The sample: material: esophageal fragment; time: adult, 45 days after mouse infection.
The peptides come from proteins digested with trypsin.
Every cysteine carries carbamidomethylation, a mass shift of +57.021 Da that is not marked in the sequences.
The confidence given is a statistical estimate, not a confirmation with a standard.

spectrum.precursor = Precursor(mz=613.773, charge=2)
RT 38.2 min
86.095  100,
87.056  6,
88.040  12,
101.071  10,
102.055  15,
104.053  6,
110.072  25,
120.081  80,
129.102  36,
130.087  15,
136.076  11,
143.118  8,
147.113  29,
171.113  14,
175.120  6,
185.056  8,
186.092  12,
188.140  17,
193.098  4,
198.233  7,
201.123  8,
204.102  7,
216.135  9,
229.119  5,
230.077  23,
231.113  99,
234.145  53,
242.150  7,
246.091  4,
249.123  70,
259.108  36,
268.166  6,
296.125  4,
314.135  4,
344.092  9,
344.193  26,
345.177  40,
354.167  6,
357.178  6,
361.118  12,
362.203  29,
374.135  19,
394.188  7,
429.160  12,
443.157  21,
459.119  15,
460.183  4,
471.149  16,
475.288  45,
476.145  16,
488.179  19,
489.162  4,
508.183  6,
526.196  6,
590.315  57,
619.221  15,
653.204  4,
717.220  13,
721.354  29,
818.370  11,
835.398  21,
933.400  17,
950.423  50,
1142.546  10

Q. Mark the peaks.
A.
- 147.113: y1 +K
- 234.145: y2 +S
- 362.203: y3 +Q
- 475.288: y4 +I
- 590.315: y5 +D
- 721.354: y6 +M
- 835.398: y7 +N
- 950.423: y8 +D
- 129.102: y1-H2O
- 130.087: y1-NH3
- 216.135: y2-H2O
- 344.193: y3-H2O
- 345.177: y3-NH3
- 818.370: y7-NH3
- 933.400: y8-NH3
- 259.108: b2-H2O
- 374.135: b3-H2O
- 488.179: b4-H2O
- 489.162: b4-NH3
- 619.221: b5-H2O
- 102.055: a1
- 249.123: a2
- 201.123: int DI-CO
- 229.119: int DI
- 230.077: int DN
- 242.150: int IQ
- 246.091: int NM
- 357.178: int DIQ
- 361.118: int DNM
- 476.145: int DNMD
- 508.183: int FDNM
- 86.095: imm(L/I)
- 87.056: imm(N)
- 88.040: imm(D)
- 101.071: imm(Q)
- 104.053: imm(M)
- 120.081: imm(F)

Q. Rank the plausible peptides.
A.
1. EFDNMDIQSK	almost certain

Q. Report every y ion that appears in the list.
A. y1, y2, y3, y4, y5, y6, y7 and y8.